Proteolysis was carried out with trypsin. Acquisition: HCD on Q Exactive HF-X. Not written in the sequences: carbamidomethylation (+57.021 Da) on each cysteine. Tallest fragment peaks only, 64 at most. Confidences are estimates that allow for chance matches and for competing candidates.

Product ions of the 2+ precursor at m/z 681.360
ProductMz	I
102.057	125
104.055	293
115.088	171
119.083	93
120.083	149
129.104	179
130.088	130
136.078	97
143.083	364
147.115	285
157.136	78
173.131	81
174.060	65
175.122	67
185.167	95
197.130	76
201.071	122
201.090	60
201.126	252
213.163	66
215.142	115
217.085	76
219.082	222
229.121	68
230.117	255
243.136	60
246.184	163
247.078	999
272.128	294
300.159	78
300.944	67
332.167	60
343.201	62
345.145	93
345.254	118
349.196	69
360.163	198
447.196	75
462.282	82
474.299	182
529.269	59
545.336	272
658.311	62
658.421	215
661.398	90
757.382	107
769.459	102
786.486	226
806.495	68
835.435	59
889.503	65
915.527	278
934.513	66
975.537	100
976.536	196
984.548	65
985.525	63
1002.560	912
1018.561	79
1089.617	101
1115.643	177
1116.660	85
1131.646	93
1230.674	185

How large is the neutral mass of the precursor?
M = (m/z − 1.00728) × 2 = 1360.705 Da.

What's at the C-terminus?
Lysine [K].

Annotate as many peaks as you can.
147.115,y1+
246.184,y2+
345.254,y3+
474.299,y4+
545.336,y5+
658.421,y6+
786.486,y7+
915.527,y8+
1002.560,y9+
1115.643,y10+
1230.674,y11+
247.078,b2+
360.163,b3+
447.196,b4+
129.104,y1-H2O+
130.088,y1-NH3+
769.459,y7-NH3+
984.548,y9-H2O+
985.525,y9-NH3+
219.082,a2+
332.167,a3+
173.131,int(IS-CO)
201.090,int(AE)
201.126,int(IS)
217.085,int(SE)
229.121,int(DI)
300.159,int(AEV)
345.145,int(SEQ)
102.057,Imm-E
104.055,Imm-M

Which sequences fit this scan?
#1 MDISEQLAEVVK [99%]

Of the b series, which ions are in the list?
b2, b3 and b4.

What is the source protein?
DNA alkylation repair protein (RAK27_09790, A0AAW9K6R6, Carnobacterium maltaromaticum), residues 1 to 12.

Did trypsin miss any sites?
Count: 0.

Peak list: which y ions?
y1, y2, y3, y4, y5, y6, y7, y8, y9, y10 and y11.